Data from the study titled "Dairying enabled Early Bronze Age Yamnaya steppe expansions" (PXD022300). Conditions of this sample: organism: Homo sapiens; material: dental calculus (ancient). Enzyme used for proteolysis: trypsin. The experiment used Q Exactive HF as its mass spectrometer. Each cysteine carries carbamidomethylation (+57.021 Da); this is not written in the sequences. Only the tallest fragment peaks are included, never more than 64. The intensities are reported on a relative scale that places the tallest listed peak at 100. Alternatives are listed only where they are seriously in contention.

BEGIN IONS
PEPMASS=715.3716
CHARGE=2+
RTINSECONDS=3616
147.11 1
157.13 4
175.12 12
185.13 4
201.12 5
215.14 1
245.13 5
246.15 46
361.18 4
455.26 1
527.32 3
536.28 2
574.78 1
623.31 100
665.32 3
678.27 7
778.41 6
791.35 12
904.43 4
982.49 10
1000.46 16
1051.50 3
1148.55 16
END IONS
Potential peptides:
1. LAPPFILSDDDAR	0.99
Mods: none; Monoisotopic mass: 1428.7249 Da; Explained intensity: 84%; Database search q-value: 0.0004; Measured neutral mass: 1428.729 Da; Order not shown by the fragments: L1-A2, S8-D10
Peak annotations: 157.13 (a(2)), 175.12 (y(1)), 185.13 (b(2)), 201.12 (int. LS), 245.13 (int. PF), 246.15 (y(2)), 361.18 (y(3)), 455.26 (int. PPFI), 574.78 (y(10)++), 623.31 (y(11)++), 678.27 (y(6)), 791.35 (y(7)), 904.43 (y(8)), 1051.50 (y(9)), 1148.55 (y(10))